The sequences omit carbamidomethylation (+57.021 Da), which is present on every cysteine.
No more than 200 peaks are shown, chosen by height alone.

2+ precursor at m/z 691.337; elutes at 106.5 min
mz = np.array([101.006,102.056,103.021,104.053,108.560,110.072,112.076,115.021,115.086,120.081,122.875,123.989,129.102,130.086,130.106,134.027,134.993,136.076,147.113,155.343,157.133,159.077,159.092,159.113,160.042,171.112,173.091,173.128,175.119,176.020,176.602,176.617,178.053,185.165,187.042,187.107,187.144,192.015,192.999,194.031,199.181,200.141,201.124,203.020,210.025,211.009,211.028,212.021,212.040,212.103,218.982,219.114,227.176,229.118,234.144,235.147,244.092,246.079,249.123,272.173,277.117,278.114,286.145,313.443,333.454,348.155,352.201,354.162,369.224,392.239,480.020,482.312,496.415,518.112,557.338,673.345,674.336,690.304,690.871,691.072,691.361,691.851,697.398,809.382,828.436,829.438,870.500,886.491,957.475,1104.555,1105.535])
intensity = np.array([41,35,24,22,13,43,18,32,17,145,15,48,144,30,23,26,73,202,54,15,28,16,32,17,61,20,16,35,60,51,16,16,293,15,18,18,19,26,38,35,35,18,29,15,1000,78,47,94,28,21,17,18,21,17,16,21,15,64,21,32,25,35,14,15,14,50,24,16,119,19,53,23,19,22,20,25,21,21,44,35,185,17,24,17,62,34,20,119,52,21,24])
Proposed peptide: GGYFEMTNLPPR
Chance of being right: 65%
Alternatives: GGYFEMTNIPPR - 25%
Explained peaks (best match): 175.119 y1 | 272.173 y2 | 369.224 y3 | 482.312 y4 | 697.398 y6 | 828.436 y7 | 957.475 y8 | 1104.555 y9 | 278.114 b3 | 352.201 y3-NH3 | 102.056 immonium E | 104.053 immonium M | 120.081 immonium F | 136.076 immonium Y | 829.438 y7 13C

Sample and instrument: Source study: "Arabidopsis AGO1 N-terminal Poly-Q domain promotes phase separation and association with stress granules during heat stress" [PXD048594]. Sample source (organism): Arabidopsis thaliana. Recorded for this sample: material: seedlings, GFP immunoprecipitate. Proteins were digested with trypsin. Instrument = Q Exactive Plus.